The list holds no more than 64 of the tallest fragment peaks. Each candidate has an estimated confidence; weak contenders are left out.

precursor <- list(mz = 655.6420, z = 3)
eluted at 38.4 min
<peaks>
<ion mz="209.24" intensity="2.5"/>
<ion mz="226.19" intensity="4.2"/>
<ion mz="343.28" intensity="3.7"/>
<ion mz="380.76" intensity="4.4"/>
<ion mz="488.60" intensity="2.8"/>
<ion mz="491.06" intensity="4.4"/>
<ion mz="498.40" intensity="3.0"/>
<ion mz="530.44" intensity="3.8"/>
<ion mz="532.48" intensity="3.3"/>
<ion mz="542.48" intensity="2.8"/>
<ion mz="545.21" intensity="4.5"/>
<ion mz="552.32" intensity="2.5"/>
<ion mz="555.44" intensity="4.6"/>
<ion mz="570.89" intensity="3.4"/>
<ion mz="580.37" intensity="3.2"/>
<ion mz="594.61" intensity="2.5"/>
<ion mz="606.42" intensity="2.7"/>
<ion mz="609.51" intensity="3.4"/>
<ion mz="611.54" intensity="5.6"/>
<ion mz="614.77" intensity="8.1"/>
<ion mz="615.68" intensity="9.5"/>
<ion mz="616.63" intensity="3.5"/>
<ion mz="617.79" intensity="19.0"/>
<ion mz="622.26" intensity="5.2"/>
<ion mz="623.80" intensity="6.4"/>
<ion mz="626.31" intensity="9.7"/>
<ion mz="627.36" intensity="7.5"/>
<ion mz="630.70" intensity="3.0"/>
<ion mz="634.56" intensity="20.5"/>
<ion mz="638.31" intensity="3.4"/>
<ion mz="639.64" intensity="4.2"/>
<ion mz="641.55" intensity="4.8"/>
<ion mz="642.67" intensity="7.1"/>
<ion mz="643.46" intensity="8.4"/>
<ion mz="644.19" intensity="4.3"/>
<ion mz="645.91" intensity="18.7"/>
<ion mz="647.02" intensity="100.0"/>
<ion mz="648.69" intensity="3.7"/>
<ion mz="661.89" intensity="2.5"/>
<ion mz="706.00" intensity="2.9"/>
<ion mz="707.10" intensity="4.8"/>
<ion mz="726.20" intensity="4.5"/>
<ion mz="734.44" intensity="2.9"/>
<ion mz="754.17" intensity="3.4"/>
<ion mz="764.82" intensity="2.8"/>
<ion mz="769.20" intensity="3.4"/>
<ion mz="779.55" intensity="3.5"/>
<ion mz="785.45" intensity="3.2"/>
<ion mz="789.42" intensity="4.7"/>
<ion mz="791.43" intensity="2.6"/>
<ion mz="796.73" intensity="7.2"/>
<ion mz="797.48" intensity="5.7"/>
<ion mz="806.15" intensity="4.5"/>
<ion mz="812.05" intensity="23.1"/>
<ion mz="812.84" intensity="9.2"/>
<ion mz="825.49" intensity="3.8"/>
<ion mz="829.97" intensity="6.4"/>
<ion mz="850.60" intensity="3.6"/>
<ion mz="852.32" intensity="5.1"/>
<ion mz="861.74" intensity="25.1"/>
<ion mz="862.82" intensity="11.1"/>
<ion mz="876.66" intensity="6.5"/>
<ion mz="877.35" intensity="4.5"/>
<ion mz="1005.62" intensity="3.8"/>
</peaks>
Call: DKVSSKN[Deamidated]SLESYAFNM[Oxidation]K
Chance of being right: 0.95
Mods: deamidation on N7 and oxidation on M16; Chemical formula: C84H133N21O31S; Calculated mass: 1963.9197 Da; Bond coverage: 8 of 16; Organism: Homo sapiens; Order taken from the database: S4-L9, E10-S11, N15-K17
Peak assignments: y4+ at 555.44; y5+ at 626.31; y6+ at 789.42; y8+ at 1005.62; y14++ at 812.05; y15++ at 861.74; y16+++ at 617.79; b3+ at 343.28; b13++ at 706.00; b14++ at 779.55; b2-H2O+ at 226.19

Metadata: Organism(s): Homo sapiens. The peptides result from digestion with trypsin. The instrument in this experiment was LTQ Orbitrap Velos; ions were fragmented by CID. Fragment m/z values are accurate only to about 0.5.